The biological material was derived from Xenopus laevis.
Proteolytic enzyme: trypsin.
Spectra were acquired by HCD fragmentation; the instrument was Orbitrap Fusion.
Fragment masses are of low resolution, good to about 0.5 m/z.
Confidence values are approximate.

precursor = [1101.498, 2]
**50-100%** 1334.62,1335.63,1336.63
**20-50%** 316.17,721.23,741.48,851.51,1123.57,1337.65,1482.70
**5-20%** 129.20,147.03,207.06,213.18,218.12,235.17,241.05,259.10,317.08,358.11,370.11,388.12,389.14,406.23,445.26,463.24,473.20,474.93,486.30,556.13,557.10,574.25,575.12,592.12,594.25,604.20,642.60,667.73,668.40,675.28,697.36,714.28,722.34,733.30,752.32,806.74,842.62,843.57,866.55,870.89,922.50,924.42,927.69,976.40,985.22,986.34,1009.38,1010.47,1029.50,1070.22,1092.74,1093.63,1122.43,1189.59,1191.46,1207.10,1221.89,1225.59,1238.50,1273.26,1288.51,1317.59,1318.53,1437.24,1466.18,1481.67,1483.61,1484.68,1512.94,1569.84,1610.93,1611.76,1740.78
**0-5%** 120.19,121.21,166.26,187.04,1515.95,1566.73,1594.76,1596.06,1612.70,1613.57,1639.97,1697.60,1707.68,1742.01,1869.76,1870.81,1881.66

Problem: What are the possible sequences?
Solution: FSVEEEFPDLSAHNNHMAK
Probability: 0.99
Could also be: nothing close

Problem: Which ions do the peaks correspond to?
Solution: y1 at 147.03, y2 at 218.12, y4 at 486.30, y6 at 714.28, y7 at 851.51, y8 at 922.50, y9 at 1009.38, y10 at 1122.43, y12 at 1334.62, y12++ at 667.73, y13 at 1481.67, y13++ at 741.48, y14 at 1610.93, b2 at 235.17, b4 at 463.24, b5 at 592.12, b6 at 721.23, y1-H2O at 129.20, y6-NH3 at 697.36, y12-NH3 at 1317.59, b3-H2O at 316.17, b4-H2O at 445.26, b5-H2O at 574.25, a2 at 207.06, precursor-H2O++ at 1092.74, b6 13C at 722.34, y12-NH3 13C at 1318.53

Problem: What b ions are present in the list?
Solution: b2, b4, b5 and b6.

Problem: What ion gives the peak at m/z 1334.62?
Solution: The m/z 1334.62 peak is y12, meaning the last 12 residues (PDLSAHNNHMAK), charge 1+.